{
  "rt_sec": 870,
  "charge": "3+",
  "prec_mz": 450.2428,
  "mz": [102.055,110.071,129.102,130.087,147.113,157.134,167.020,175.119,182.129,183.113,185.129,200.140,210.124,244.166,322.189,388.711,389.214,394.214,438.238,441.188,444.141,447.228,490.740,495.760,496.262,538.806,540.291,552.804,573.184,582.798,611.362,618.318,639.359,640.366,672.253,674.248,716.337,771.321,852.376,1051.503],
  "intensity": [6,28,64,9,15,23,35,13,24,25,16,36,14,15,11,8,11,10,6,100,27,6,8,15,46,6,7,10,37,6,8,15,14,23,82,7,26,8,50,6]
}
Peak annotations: 102.055 [imm(E)]; 129.102 [y1-H2O]; 130.087 [y1-NH3]; 147.113 [y1]; 157.134 [a2]; 185.129 [b2]; 490.740 [y8++]; 582.798 [y10++]; 618.318 [y11++]; 852.376 [y7]; 1051.503 [y9]
Best hit: IAIAKPEDYSNK (about even) / LAIAKPEDYSNK (about even)

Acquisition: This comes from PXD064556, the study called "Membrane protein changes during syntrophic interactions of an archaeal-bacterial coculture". The study covers Nitratidesulfovibrio vulgaris str. Hildenborough and Methanococcus maripaludis S2. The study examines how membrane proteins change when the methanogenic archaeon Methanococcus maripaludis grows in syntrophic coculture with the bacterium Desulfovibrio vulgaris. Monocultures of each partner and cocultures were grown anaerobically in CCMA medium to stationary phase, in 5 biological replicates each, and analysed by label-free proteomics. Sample details: treatment: monoculture; material: whole cells; medium: CCMA medium, anaerobic, 37 °C; time: stationary phase. Cleaved with trypsin. Instrument: Orbitrap Exploris 480; fragmentation: HCD.